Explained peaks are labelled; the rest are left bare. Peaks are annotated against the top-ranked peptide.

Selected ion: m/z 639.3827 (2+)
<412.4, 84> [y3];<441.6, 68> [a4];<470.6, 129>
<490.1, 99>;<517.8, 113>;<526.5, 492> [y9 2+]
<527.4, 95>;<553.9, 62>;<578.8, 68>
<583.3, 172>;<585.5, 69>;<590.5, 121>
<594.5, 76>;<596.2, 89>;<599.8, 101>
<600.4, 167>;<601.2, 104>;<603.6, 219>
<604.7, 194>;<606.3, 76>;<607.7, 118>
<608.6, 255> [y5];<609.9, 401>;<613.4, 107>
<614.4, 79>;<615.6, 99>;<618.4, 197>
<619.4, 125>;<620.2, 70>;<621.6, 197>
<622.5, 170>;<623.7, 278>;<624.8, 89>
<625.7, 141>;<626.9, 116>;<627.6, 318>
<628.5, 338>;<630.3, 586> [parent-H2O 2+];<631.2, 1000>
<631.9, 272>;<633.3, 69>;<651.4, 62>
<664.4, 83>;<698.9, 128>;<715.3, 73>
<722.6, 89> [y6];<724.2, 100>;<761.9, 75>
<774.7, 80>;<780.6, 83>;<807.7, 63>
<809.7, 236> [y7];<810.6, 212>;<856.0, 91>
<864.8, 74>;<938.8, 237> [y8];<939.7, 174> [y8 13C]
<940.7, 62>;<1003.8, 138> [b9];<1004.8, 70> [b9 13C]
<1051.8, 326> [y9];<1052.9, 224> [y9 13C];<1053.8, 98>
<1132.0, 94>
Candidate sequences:
1. LLLESNPVHKK (toss-up)
2. ILLESNPVHKK (toss-up)
Mass alone cannot separate the I and L versions.

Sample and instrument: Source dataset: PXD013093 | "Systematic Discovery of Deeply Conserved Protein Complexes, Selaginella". Sample: Selaginella moellendorffii. The digestion used trypsin. The experiment used Orbitrap Fusion Lumos as its mass spectrometer. Fragments were measured at unit resolution, so match them within 0.5 m/z.